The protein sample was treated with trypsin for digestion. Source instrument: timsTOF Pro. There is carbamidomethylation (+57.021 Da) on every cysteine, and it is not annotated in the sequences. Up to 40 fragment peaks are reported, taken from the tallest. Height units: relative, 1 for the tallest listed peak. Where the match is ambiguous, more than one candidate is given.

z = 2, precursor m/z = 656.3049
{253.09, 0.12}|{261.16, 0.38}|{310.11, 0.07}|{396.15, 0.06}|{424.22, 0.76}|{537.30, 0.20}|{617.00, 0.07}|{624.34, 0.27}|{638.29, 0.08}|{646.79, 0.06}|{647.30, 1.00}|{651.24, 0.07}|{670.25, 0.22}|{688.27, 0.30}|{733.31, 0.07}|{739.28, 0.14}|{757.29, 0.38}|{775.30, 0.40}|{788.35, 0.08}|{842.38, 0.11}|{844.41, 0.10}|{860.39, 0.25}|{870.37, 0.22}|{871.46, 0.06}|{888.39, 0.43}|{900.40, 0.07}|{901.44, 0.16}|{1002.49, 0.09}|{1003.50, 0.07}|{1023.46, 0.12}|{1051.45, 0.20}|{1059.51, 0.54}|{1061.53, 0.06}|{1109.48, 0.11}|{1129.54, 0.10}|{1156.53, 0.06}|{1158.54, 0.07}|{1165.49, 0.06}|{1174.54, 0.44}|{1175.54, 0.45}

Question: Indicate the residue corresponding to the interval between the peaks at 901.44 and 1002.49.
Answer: The gap amounts to 101.05; the matching residue is threonine (T) at residue mass 101.05.

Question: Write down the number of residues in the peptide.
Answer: Length: 13 residues.

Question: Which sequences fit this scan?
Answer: HN[Deamidated]GTGGYSIYGGK
Confidence: 99%
Alternative assignments: none found

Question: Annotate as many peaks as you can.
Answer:
253.09 b2
261.16 y3
310.11 b3
424.22 y4
537.30 y5
624.34 y6
647.30 precursor-18(2+)
670.25 b7-18
688.27 b7
757.29 b8-18
775.30 b8
844.41 y8
860.39 a9
870.37 b9-18
888.39 b9
901.44 y9
1002.49 y10
1023.46 a10
1051.45 b10
1059.51 y11
1156.53 y12-18
1165.49 b12
1174.54 y12
1175.54 y12 iso1

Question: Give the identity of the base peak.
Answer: The ion precursor-18(2+) gives the peak at m/z 647.30; it corresponds to the whole peptide after loss of water.

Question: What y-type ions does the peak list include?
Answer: y3, y4, y5, y6, y8, y9, y10, y11 and y12.

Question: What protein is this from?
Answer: Peptidyl-prolyl cis-trans isomerase (EDS130_LOCUS12119, A0A814CQY7, Adineta ricciae), residues 70 to 82 (not unique: other genes encoding it, 9).

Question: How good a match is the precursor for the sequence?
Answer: Theoretical m/z 656.3018; mass error +4.7 ppm.